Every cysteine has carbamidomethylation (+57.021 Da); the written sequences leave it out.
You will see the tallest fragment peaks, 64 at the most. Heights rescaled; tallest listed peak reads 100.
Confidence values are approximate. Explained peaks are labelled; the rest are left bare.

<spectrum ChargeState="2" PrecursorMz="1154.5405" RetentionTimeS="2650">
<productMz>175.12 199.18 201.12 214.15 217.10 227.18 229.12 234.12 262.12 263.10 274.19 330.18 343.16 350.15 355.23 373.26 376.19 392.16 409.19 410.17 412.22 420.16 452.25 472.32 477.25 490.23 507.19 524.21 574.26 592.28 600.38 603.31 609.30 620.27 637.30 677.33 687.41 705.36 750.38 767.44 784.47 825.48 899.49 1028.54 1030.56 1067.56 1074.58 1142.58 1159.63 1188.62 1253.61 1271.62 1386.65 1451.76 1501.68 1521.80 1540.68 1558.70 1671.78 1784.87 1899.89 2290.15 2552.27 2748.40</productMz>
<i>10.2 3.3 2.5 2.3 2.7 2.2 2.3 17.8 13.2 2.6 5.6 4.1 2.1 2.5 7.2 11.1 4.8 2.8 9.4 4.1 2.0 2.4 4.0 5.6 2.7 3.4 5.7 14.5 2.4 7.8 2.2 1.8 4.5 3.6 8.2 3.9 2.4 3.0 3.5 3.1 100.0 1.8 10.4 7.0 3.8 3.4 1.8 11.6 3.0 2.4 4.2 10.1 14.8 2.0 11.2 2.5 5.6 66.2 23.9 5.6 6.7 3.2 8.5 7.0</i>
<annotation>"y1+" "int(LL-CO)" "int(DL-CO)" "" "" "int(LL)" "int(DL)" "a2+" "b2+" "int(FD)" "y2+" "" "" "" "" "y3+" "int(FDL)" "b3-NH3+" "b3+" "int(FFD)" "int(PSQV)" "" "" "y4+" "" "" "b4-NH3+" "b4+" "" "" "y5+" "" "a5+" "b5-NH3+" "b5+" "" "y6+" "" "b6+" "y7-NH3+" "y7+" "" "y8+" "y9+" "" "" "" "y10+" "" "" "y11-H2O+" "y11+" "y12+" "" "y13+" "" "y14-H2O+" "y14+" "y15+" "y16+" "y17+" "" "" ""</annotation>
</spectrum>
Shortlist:
#1 NFFDLLGDDENEDPSQVVVR 0.99
Molecular formula: C100H150N26O37
Calculated mass: 2307.0655 Da
Explained intensity: 82%
Precursor neutral mass: 2307.066 Da

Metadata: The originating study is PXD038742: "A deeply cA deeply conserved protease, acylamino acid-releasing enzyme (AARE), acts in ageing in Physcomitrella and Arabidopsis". The study examines the role of acylamino acid-releasing enzymes (AARE), proteases acting on oxidized proteins, in plant ageing in the moss Physcomitrella and in Arabidopsis. Proteomics here covers immunoprecipitations of Citrine-tagged PpAARE isoforms from Physcomitrella protonema to identify the tagged protein and its interaction partners, including other AARE isoforms. Sample conditions: organism: Physcomitrella patens. The digest was prepared with trypsin. Note that the instrument was Q Exactive.